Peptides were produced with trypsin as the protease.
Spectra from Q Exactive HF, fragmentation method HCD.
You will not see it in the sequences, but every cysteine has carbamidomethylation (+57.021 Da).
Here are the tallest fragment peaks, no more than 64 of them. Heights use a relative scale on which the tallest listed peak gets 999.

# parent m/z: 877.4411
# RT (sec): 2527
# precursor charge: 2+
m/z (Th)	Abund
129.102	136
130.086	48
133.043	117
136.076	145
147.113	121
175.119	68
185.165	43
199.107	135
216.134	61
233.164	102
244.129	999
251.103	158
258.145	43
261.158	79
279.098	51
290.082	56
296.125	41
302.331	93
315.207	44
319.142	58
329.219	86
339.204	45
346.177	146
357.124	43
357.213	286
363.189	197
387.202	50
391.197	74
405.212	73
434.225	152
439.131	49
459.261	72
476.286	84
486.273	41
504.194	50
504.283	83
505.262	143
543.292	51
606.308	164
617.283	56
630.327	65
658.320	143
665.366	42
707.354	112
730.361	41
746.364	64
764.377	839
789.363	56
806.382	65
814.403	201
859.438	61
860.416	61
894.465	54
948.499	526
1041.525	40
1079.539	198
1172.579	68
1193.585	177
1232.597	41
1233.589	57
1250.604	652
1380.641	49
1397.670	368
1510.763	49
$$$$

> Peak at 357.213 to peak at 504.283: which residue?
Difference 147.070, in line with phenylalanine (F) (residue mass 147.068).

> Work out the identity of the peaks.
- y1-H2O, 129.102
- y1-NH3, 130.086
- y1, 147.113
- a3, 216.134
- int. LF-CO, 233.164
- b3, 244.129
- y2-H2O, 258.145
- int. LF, 261.158
- int. FGN, 319.142
- a4, 329.219
- b4-H2O, 339.204
- b4, 357.213
- y3, 363.189
- y4, 434.225
- a5, 476.286
- b5-H2O, 486.273
- b5, 504.283
- y5, 505.262
- b6-H2O, 543.292
- y6, 606.308
- b7-NH3, 658.320
- y7, 707.354
- y8-H2O, 746.364
- y8, 764.377
- b8-NH3, 789.363
- b8, 806.382
- y10, 948.499
- y11, 1079.539
- y12, 1193.585
- b13-NH3, 1232.597
- y13-NH3, 1233.589
- y13, 1250.604
- y14-NH3, 1380.641
- y14, 1397.670
- y15, 1510.763

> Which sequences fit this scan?
- SGVLFGNMAIGTTAASEK, probability 99%

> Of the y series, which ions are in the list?
y1, y3, y4, y5, y6, y7, y8, y10, y11, y12, y13, y14 and y15.

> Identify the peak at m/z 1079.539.
The peak at m/z 1079.539 belongs to y11, i.e. the last 11 residues (MAIGTTAASEK), charge 1+.

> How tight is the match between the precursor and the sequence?
-2.3 ppm, based on a calculated m/z of 877.4431.

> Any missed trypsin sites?
Count: 0.